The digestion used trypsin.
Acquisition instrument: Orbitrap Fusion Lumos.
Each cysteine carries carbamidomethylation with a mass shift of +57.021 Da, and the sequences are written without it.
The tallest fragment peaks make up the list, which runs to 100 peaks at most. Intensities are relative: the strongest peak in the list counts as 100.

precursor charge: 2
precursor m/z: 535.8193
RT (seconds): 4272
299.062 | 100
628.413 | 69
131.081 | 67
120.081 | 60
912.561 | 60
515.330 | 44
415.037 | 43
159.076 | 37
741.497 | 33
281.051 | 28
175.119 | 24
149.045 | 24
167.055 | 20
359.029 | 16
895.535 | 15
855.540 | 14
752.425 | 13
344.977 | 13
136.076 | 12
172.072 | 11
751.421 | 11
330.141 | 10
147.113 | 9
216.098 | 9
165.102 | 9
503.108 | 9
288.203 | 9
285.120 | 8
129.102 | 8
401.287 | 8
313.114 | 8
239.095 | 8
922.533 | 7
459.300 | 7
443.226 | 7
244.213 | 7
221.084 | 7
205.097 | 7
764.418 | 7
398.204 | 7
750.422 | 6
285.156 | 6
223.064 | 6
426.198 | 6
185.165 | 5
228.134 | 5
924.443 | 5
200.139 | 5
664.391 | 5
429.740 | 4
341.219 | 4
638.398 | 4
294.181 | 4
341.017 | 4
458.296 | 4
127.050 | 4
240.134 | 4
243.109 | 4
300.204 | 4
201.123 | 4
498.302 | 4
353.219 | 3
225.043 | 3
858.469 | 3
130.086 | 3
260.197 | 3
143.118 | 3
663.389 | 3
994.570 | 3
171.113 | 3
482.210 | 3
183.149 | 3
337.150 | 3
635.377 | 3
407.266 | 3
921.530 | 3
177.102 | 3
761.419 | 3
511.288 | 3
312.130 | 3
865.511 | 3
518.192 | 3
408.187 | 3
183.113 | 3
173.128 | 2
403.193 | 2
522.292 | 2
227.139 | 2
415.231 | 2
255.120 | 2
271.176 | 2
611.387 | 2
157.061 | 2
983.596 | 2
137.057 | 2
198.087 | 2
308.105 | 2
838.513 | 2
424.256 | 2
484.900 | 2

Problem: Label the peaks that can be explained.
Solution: y1 175.119, y2 288.203, y3 401.287, y4 515.330, y5 628.413, y6 741.497, y7 855.540, y8 912.561, y9 983.596, b2 159.076, b3 216.098, b4 330.141, b5 443.226, y2-NH3 271.176, y4-NH3 498.302, y5-NH3 611.387, y7-NH3 838.513, y8-NH3 895.535, b3-H2O 198.087, b4-H2O 312.130, b4-NH3 313.114, b5-NH3 426.198, a2 131.081, a5 415.231, int. GN 172.072, int. NL-CO 200.139, int. NL 228.134, int. AGN 243.109, int. GNL 285.156, int. NLL 341.219

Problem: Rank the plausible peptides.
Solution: SAGNLLNLIR (99%)

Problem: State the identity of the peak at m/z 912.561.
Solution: Ion y8 is the peak at m/z 912.561: the last 8 residues (GNLLNLIR), charge 1+.

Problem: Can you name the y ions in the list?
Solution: y1, y2, y3, y4, y5, y6, y7, y8 and y9.